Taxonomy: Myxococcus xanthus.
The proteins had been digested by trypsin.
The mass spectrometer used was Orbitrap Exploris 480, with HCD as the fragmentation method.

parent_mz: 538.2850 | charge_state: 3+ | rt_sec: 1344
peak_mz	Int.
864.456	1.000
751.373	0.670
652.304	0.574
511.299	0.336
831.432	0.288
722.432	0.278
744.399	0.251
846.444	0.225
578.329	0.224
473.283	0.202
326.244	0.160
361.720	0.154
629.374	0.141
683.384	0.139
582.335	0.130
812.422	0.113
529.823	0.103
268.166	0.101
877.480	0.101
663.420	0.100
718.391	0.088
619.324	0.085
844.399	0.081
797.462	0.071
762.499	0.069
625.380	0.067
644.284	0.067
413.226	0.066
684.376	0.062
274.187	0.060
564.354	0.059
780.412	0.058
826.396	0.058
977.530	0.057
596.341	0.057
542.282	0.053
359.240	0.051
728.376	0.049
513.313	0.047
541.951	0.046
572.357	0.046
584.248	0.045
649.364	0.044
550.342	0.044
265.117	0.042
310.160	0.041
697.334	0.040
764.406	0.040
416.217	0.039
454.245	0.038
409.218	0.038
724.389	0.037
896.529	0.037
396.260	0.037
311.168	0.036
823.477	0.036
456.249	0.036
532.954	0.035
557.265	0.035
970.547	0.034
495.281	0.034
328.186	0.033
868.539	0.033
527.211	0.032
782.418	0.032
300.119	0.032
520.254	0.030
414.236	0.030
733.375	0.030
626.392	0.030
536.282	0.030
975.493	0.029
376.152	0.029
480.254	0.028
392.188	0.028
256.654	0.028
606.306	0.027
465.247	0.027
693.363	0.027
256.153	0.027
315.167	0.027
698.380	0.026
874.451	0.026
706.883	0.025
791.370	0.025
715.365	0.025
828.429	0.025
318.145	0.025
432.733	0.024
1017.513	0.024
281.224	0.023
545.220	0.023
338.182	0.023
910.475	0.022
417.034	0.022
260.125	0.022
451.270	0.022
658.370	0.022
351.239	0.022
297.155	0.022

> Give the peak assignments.
m/z 359.240: y3
m/z 473.283: y4
m/z 572.357: y5
m/z 629.374: y6
m/z 744.399: y7
m/z 831.432: y8
m/z 416.217: y8++
m/z 1017.513: y9
m/z 706.883: y13++
m/z 596.341: b6
m/z 782.418: b7
m/z 456.249: y4-NH3
m/z 698.380: y13-NH3++
m/z 311.168: b3-H2O
m/z 465.247: b5-H2O
m/z 578.329: b6-H2O
m/z 764.406: b7-H2O

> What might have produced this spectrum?
EAKPGIWSN(deam)GVNLAR 0.99

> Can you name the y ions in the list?
y3, y4, y5, y6, y7, y8, y9 and y13.

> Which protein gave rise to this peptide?
Helicase (BHS09_13740, A0AAE6KS83), residues 14 to 28; the same sequence is also encoded elsewhere (other genes: 1).

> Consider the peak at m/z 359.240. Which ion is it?
The peak at m/z 359.240 is y3: the last 3 residues (LAR), charge 1+.